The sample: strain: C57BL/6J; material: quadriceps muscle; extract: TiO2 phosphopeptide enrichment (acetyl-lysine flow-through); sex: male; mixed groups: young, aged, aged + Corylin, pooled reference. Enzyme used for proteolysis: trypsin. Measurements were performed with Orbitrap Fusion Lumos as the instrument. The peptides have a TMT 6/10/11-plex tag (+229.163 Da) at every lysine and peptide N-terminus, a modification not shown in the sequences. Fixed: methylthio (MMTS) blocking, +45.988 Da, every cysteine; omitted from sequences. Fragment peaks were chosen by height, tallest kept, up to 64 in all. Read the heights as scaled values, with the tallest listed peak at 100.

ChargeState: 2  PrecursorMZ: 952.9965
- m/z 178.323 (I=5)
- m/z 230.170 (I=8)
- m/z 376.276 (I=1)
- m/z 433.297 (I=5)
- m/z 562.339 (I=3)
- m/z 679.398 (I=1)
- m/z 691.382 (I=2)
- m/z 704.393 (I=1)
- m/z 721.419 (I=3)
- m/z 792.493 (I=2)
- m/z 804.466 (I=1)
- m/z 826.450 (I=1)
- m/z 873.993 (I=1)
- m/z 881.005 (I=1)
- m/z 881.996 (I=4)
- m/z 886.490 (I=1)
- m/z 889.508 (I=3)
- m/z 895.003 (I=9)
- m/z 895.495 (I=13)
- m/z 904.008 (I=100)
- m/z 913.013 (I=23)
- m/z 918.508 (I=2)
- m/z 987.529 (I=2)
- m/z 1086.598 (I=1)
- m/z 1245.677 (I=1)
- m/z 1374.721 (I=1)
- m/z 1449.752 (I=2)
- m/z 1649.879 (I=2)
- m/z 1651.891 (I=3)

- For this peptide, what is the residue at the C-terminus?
  K (lysine).

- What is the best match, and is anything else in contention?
  TSFRVS[Phospho]NLEEGK
Chance of being right: 99%
Could also be: none close

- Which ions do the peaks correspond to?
  230.170 is whole tag | 376.276 is y1+ | 433.297 is y2+ | 562.339 is y3+ | 691.382 is y4+ | 704.393 is b4-NH3+ | 721.419 is b4+ | 804.466 is y5+ | 889.508 is b6-H3PO4+ | 904.008 is precursor-H3PO4++ | 918.508 is y6+ | 987.529 is y7-H3PO4+ | 1086.598 is y8-H3PO4+ | 1245.677 is b9-H3PO4+ | 1374.721 is b10-H3PO4+

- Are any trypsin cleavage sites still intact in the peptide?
  Number missed: 1, directly after R4.

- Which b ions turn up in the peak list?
  b4.

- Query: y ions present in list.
  y1, y2, y3, y4, y5 and y6.

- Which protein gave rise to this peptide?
  Titin (Ttn, A2ASS6), residues 21632 to 21643.